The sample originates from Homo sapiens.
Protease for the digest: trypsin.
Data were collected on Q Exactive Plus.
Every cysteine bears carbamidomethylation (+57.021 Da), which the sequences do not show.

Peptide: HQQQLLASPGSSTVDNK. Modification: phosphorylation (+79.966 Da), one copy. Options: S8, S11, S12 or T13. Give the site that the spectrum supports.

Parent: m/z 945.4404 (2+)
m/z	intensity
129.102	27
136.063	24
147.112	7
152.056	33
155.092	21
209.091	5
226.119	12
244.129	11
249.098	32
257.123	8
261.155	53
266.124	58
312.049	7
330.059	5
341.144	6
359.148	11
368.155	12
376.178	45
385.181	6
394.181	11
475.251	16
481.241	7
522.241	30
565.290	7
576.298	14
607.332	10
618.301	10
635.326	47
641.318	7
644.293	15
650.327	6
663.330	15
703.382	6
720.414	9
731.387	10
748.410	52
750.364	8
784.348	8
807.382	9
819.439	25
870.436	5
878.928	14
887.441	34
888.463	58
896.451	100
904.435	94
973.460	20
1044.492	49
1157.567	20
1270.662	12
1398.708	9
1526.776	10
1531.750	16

It sits on S8: HQQQLLAS[Phospho]PGSSTVDNK. The fragment evidence, y7 at 750.364, y8 at 807.382 and y9 at 904.435, agrees with S8 but not with S11. S8 accounts for y6 at 663.330, y8 at 807.382 and y9 at 904.435, which S12 cannot do. There is a fit between y5 at 576.298, y6 at 663.330 and y9 at 904.435 and S8, and none between y5 at 576.298, y6 at 663.330 and y9 at 904.435 and T13.

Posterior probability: 0.99
Fragment annotation:
m/z 896.451: precursor-98^2+
m/z 904.435: y9
m/z 888.463: b8-98
m/z 266.124: b2
m/z 261.155: y2
m/z 748.410: b6
m/z 1044.492: y11-98
m/z 635.326: b5
m/z 376.178: y3
m/z 249.098: b2-17
m/z 522.241: b4
m/z 129.102: y1-18
m/z 819.439: b7
m/z 1157.567: y12-98
m/z 973.460: y10-98
m/z 475.251: y4
m/z 1531.750: b15-98
m/z 663.330: y6
m/z 576.298: y5
m/z 1270.662: y13-98
m/z 394.181: b3
m/z 244.129: y2-17
m/z 607.332: a5
m/z 618.301: b5-17
m/z 731.387: b6-17
m/z 1526.776: y15-98
m/z 1398.708: y14-98
m/z 720.414: a6
m/z 807.382: y8
m/z 750.364: y7
m/z 257.123: QQ internal
m/z 147.112: y1
m/z 565.290: b11-98^2+
m/z 385.181: QQQ internal